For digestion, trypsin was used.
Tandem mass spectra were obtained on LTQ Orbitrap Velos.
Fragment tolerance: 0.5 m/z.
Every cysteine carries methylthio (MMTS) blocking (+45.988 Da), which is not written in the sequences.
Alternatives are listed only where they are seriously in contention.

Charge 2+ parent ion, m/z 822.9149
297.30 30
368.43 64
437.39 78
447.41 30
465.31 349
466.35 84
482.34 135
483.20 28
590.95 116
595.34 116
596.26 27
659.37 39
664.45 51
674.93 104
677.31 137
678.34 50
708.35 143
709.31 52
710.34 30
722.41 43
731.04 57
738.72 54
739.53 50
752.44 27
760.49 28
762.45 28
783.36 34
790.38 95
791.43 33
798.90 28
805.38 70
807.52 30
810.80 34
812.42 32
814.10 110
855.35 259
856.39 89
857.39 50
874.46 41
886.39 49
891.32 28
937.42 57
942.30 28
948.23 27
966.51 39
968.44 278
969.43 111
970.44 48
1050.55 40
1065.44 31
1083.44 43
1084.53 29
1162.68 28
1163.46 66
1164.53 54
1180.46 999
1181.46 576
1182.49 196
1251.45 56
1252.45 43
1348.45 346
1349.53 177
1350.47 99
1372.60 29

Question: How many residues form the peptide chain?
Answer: Number of residues: 15.

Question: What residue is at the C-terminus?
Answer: Arginine [R].

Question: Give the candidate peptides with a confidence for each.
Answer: [Gln->pyro-Glu]-QGKPAPDIFLICASR - 99%

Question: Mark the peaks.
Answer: 297.30 b3, 465.31 b5, 466.35 b5 M+1, 482.34 y4, 483.20 y4 M+1, 590.95 y10^2, 595.34 y5, 596.26 y5 M+1, 659.37 b7-H2O, 674.93 y12^2, 677.31 b7, 678.34 b7 M+1, 708.35 y6, 709.31 y6 M+1, 762.45 a8, 790.38 b8, 791.43 b8 M+1, 814.10 precursor-H2O^2, 855.35 y7, 856.39 y7 M+1, 937.42 b9, 968.44 y8, 969.43 y8 M+1, 1050.55 b10, 1065.44 y9-H2O, 1083.44 y9, 1084.53 y9 M+1, 1162.68 y10-H2O, 1180.46 y10, 1181.46 y10 M+1, 1251.45 y11, 1252.45 y11 M+1, 1348.45 y12, 1349.53 y12 M+1

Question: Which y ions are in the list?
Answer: y4, y5, y6, y7, y8, y9, y10, y11 and y12.